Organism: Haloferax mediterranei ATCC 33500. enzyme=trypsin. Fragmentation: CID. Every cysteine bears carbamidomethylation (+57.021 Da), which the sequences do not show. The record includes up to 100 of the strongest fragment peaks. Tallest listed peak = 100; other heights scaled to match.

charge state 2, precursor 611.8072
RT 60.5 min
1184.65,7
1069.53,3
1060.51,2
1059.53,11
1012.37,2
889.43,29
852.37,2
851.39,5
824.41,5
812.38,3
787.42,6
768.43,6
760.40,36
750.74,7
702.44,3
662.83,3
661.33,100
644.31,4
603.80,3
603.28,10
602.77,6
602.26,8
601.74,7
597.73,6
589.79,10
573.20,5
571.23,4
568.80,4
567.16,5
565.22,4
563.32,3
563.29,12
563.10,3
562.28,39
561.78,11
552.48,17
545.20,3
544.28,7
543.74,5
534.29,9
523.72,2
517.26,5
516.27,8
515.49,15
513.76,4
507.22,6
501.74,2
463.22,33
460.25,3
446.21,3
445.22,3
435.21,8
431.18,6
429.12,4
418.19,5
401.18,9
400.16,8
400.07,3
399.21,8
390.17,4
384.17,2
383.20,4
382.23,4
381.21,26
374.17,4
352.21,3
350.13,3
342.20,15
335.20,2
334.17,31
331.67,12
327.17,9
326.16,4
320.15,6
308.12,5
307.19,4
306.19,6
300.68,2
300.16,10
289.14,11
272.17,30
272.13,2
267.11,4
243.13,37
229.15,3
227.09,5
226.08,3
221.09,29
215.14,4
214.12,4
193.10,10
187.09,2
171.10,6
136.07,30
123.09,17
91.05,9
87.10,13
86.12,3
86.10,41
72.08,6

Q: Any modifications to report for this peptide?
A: None.

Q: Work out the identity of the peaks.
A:
- 272.17: y2 +PR
- 661.33: y5 +PEY
- 760.40: y6 +V
- 889.43: y7 +E
- 445.22: y7++
- 1059.53: y9 +GL
- 221.09: b2 +YG
- 334.17: b3 +L
- 463.22: b4 +E
- 562.28: b5 +V
- 644.31: y5-NH3
- 544.28: b5-H2O
- 193.10: a2
- 534.29: a5
- 603.28: precursor-NH3++
- 243.13: LE internal
- 342.20: LEV internal
- 72.08: immonium V
- 86.10: immonium L/I
- 136.07: immonium Y

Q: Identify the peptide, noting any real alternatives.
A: YGLEVPEYPR (0.99)

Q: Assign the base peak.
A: The peak at m/z 661.33 is assigned to y5, which represents the last 5 residues (PEYPR), charge 1+.